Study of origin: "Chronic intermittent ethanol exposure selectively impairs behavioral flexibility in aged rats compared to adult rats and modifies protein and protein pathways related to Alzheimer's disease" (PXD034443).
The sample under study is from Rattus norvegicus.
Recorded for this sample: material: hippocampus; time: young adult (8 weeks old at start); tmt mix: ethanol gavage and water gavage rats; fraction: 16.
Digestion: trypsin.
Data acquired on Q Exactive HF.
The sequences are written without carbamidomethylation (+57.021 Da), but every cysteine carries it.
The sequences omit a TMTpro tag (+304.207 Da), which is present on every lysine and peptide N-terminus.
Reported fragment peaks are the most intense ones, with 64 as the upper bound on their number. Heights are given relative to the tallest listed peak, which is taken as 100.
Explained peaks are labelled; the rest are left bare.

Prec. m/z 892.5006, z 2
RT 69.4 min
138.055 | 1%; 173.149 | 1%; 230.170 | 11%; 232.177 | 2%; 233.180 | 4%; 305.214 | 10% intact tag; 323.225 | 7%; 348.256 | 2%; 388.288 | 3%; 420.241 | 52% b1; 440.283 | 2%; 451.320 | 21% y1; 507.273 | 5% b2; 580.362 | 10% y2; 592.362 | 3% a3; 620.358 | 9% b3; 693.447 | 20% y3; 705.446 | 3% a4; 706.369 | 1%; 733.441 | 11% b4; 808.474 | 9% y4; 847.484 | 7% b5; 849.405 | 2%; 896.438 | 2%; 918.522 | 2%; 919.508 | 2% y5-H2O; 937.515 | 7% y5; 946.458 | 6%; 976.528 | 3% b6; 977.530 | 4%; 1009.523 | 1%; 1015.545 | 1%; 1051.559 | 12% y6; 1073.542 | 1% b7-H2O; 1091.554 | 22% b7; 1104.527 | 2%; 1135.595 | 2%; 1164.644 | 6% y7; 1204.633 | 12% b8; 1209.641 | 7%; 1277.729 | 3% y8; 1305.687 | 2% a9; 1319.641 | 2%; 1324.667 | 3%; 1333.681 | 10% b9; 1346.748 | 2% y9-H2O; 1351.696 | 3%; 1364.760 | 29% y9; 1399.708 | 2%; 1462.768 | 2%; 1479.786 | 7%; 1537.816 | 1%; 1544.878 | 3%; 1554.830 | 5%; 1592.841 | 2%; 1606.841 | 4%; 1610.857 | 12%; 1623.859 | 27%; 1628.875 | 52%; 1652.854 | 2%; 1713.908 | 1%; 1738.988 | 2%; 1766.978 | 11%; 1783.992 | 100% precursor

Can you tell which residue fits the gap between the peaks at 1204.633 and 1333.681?
The observed gap, 129.048, agrees with the residue mass of glutamate (E), 129.043.

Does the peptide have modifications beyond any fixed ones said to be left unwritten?
The answer is yes: deamidation on N1.

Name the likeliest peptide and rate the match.
N[Deamidated]SLLNEDLEK (99%)

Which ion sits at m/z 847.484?
The ion at m/z 847.484 is b5, corresponding to the first 5 residues (NSLLN), charge 1+.

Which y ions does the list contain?
y1, y2, y3, y4, y5, y6, y7, y8 and y9.